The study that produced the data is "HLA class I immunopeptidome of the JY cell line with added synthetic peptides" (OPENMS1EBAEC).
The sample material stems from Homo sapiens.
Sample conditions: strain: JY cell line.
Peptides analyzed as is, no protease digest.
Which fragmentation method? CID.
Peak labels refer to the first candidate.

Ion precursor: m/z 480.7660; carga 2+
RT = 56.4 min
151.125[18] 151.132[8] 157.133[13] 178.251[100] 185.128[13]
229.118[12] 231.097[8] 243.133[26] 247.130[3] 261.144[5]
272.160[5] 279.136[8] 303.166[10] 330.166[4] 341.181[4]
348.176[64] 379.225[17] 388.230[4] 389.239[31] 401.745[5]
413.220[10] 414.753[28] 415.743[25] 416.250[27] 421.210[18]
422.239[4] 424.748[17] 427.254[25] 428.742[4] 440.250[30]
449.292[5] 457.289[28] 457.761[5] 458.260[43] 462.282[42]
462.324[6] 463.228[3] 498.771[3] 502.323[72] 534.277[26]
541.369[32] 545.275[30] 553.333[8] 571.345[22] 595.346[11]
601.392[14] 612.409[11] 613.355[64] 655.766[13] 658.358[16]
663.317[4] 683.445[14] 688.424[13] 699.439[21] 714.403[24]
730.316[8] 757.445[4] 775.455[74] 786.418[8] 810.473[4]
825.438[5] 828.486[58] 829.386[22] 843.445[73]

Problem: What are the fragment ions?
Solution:
mz,ion
247.130,y2 +EV
348.176,y3 +T
534.277,y5 +SV
663.317,y6 +E
427.254,b4
613.355,b6 +SV
714.403,b7 +T
843.445,b8 +E
229.118,y2-18
330.166,y3-18
595.346,b6-18
825.438,b8-18

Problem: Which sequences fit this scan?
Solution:
#1 LLAESVTEV 99%
Likely interfering peptide: ALSSVIKEL, charge 2, m/z 480.29; its peaks: b2 185.128, y2 261.144, b3 272.160, y3 389.239, b5 458.260, y4 502.323, b6 571.345, y5 601.392, y6 688.424, b7 699.439, y7 775.455, b8 828.486